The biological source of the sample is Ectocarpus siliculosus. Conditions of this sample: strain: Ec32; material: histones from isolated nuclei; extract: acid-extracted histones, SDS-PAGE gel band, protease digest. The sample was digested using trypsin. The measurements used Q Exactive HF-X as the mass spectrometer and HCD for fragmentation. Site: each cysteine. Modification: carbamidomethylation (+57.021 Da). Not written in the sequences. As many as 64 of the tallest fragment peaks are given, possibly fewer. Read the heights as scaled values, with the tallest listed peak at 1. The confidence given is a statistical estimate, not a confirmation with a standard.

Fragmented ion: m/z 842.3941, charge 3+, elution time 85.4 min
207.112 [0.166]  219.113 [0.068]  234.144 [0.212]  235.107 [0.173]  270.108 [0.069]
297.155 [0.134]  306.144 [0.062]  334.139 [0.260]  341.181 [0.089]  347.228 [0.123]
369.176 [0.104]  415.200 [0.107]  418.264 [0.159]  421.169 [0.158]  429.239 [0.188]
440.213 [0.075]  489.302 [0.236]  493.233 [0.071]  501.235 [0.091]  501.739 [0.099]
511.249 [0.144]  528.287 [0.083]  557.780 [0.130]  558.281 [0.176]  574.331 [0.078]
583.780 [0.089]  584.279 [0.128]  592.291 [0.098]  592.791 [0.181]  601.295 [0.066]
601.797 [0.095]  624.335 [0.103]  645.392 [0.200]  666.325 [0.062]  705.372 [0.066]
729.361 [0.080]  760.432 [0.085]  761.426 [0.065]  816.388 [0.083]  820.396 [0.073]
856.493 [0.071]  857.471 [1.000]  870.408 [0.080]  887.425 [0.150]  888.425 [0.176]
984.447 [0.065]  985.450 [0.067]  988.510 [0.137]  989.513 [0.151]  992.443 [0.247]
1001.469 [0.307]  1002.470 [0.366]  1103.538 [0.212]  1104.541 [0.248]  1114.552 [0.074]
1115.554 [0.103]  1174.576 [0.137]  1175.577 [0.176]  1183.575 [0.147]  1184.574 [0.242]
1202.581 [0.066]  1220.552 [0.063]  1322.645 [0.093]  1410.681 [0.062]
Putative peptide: GM[Oxidation]PTSLWVSTTQDLGDDMTANLR
ID confidence: 0.90
Chemical formula: C105H169N29O39S2; Bonds covered: 6 of 22; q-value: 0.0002; Protein match: Adhesin domain-containing protein (Esi_0024_0144, D8LJ91); Protein positions: 99-121; Neutral mass: 2524.160 Da
Fragment ions: 574.331 is y5, 705.372 is y6, 820.396 is y7, 870.408 is b8-H2O, 888.425 is b8, 992.443 is y9, 1220.552 is y11